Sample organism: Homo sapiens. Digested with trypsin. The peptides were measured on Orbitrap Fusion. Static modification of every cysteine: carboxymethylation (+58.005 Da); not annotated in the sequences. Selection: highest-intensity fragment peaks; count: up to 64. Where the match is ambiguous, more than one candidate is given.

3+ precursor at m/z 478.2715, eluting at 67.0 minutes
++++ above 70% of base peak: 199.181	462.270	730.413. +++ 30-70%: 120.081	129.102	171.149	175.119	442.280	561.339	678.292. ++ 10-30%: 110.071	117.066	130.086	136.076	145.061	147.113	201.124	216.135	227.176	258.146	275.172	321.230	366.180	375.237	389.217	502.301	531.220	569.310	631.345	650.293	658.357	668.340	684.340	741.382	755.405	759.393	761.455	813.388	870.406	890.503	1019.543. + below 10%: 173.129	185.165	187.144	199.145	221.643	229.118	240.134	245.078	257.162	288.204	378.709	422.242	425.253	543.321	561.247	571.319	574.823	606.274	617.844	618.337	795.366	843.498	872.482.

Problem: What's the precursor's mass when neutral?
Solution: The value is 1431.793 Da, the product of (m/z − 1.00728) and 3.

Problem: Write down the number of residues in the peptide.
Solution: Residue count: 13.

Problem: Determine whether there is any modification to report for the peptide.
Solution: None to report.

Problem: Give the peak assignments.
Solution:
* 462.27 = y4
* 561.34 = y5
* 175.12 = y1
* 171.15 = a2
* 1019.54 = y9
* 759.39 = b7
* 375.24 = y3
* 761.46 = y7
* 890.50 = y8
* 741.38 = b7-H2O
* 872.48 = b8
* 199.15 = b2
* 543.32 = b5
* 288.20 = y2
* 617.84 = y11^2

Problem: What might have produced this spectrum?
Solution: {"VVSKEESIVSSLR": 0.99}

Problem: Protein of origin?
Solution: ADP-ribosylation factor GTPase-activating protein 3 (ARFGAP3, Q9NP61), residues 264 to 276.

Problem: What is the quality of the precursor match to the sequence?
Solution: Taking 478.2717 as the calculated m/z, the error equals -0.4 ppm.

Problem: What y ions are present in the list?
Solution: y1, y2, y3, y4, y5, y7, y8, y9 and y11.